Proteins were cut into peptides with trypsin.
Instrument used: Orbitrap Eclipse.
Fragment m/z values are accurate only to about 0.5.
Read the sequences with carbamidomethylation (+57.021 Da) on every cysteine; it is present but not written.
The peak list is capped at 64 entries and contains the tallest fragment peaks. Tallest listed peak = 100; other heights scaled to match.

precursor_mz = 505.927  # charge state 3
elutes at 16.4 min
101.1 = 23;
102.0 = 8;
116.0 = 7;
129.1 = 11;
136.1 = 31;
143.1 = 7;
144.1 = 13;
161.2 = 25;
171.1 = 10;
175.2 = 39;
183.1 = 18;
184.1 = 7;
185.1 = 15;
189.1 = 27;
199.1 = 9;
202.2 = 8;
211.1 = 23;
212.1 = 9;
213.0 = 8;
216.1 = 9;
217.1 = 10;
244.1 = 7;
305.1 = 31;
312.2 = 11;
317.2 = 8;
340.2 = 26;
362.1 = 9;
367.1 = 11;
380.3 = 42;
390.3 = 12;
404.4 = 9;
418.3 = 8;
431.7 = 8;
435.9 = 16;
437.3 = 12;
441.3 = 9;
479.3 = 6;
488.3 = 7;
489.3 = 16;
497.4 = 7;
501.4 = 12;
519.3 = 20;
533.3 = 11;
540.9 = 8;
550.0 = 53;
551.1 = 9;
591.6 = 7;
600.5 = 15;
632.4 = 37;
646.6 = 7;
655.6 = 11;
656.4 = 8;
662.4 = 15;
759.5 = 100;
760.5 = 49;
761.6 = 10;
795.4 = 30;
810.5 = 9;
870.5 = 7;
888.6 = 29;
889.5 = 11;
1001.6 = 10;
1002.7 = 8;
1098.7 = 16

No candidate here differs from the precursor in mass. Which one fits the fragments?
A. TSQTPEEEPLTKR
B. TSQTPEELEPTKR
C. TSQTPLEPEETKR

The peptide is TSQTPLEPEETKR (C).

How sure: firm
Labelled peaks: 161.2 a2, 171.1 b2-H2O, 175.2 y1, 189.1 b2, 317.2 b3, 367.1 y9+++, 380.3 y6++, 390.3 a4, 404.4 y3, 418.3 b4, 435.9 y7-H2O++, 497.4 b5-H2O, 501.4 y8++, 533.3 y4, 540.9 y9-H2O++, 550.0 y9++, 591.6 y10-H2O++, 600.5 y10++, 655.6 y11-H2O++, 662.4 y5, 759.5 y6, 760.5 y6 M+1, 870.5 y7-H2O, 888.6 y7, 889.5 y7 M+1, 1001.6 y8, 1098.7 y9